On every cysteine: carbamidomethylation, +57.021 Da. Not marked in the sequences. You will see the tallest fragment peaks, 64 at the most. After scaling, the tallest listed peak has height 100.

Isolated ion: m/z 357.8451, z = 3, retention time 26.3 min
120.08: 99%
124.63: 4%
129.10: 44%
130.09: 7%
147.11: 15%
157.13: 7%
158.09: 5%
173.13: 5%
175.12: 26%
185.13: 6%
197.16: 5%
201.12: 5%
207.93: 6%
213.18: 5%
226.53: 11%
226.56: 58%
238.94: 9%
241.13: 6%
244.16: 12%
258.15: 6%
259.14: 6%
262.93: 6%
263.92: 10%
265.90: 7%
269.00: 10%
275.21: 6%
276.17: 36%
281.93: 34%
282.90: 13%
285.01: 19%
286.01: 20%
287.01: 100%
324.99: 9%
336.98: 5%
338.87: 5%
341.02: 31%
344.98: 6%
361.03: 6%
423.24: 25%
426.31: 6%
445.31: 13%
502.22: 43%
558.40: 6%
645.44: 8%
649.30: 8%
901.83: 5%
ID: TREDFFTR, confident
Theoretical neutral mass: 1070.5145 Da | Error: -1.0 ppm | Protein: Nucleoporin Nup186/Nup192/Nup205 (FOMPIDRAFT_1019944, S8EYE5) | Residues: 1190-1197 | Observed mass: 1070.513 Da | Order not fixed by the main ion series: T1-R2, E3-D4
Peak annotations:
120.08: 99% "immonium F"
124.63: 4% "unknown"
129.10: 44% "unknown"
130.09: 7% "unknown"
147.11: 15% "unknown"
157.13: 7% "unknown"
158.09: 5% "y1-NH3"
173.13: 5% "unknown"
175.12: 26% "y1"
185.13: 6% "unknown"
197.16: 5% "unknown"
201.12: 5% "unknown"
207.93: 6% "unknown"
213.18: 5% "unknown"
226.53: 11% "unknown"
226.56: 58% "unknown"
238.94: 9% "unknown"
241.13: 6% "b2-NH3"
244.16: 12% "unknown"
258.15: 6% "b2"
259.14: 6% "y2-NH3"
262.93: 6% "unknown"
263.92: 10% "unknown"
265.90: 7% "unknown"
269.00: 10% "unknown"
275.21: 6% "unknown"
276.17: 36% "y2"
281.93: 34% "unknown"
282.90: 13% "unknown"
285.01: 19% "unknown"
286.01: 20% "unknown"
287.01: 100% "unknown"
324.99: 9% "unknown"
336.98: 5% "unknown"
338.87: 5% "unknown"
341.02: 31% "unknown"
344.98: 6% "unknown"
361.03: 6% "unknown"
423.24: 25% "y3"
426.31: 6% "unknown"
445.31: 13% "unknown"
502.22: 43% "b4"
558.40: 6% "unknown"
645.44: 8% "unknown"
649.30: 8% "b5"
901.83: 5% "unknown"

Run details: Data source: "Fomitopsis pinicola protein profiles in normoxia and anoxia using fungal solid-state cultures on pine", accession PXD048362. Sample from Fomitopsis pinicola. For digestion, trypsin was used. The mass spectrometer used for acquisition was Orbitrap Exploris 480.